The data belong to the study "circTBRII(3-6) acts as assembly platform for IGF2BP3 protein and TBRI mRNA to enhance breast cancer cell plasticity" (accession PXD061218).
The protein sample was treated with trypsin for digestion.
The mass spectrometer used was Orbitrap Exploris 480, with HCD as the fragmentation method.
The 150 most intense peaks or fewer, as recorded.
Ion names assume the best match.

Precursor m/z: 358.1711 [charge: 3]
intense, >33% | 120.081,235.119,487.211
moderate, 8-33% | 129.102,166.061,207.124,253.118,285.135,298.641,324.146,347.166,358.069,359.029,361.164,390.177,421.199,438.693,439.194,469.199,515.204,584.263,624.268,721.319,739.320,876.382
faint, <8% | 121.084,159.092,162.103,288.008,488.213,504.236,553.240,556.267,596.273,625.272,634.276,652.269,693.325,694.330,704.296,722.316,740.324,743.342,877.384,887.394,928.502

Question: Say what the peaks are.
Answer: 253.118 y(2) +FS, 390.177 y(3) +H, 553.240 y(4) +Y, 739.320 y(5) +W, 876.382 y(6) +H, 438.693 y(6)++, 207.124 int PH-CO, 235.119 int PH, 285.135 int HF, 324.146 int HW, 421.199 int PHW, 487.211 int HWY, 584.263 int PHWY, 624.268 int HWYH, 634.276 int WYHF, 721.319 int PHWYH, 120.081 imm. F, 159.092 imm. W, 121.084 imm. F iso1, 439.194 y(6)++ iso1, 488.213 int HWY iso1, 625.272 int HWYH iso1, 722.316 int PHWYH iso1, 740.324 y(5) iso1, 877.384 y(6) iso1

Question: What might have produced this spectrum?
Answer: VPHWYHFS
Reliability: 99%

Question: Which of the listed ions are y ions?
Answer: y2, y3, y4, y5 and y6.

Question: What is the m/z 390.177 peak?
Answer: The ion at m/z 390.177 is y(3), corresponding to the last 3 residues (HFS), charge 1+.

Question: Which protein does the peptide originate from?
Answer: Poly [ADP-ribose] polymerase 1 (PARP1, P09874), residues 48 to 55.

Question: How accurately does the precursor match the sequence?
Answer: Calculated m/z: 358.1715; error: -1.1 ppm.